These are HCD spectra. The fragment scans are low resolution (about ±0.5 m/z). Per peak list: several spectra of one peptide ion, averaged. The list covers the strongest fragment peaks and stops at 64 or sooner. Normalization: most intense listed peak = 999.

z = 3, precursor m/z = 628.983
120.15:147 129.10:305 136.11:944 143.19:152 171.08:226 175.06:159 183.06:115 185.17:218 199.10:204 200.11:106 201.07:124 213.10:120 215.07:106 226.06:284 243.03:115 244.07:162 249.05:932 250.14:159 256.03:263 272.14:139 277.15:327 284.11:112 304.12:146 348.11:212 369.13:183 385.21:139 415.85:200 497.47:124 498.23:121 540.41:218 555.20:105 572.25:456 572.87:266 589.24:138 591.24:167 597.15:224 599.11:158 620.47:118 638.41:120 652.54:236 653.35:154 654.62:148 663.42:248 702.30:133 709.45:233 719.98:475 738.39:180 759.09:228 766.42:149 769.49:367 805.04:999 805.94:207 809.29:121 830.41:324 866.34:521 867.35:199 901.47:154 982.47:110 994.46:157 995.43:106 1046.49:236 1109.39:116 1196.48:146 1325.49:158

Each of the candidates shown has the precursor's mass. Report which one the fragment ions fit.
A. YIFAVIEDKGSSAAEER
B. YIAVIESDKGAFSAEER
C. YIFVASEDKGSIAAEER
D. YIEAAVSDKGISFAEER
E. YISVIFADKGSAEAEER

Candidate B: YIAVIESDKGAFSAEER. Matches (b and y ions) = 6 for A, 19 for B, 5 for C, 5 for D and 5 for E.

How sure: 0.99
Interpreted peaks: imm. F (120.15); imm. Y (136.11); y1 (175.06); a2 (249.05); b2 (277.15); y2 (304.12); b3 (348.11); y10²⁺ (555.20); y5 (591.24); y11²⁺ (599.11); y12²⁺ (663.42); y13²⁺ (719.98); y6 (738.39); y14²⁺ (769.49); y15²⁺ (805.04); y7 (809.29); y8 (866.34); y8 13C (867.35); y9 (994.46); y9 13C (995.43); y10 (1109.39); y11 (1196.48); y12 (1325.49)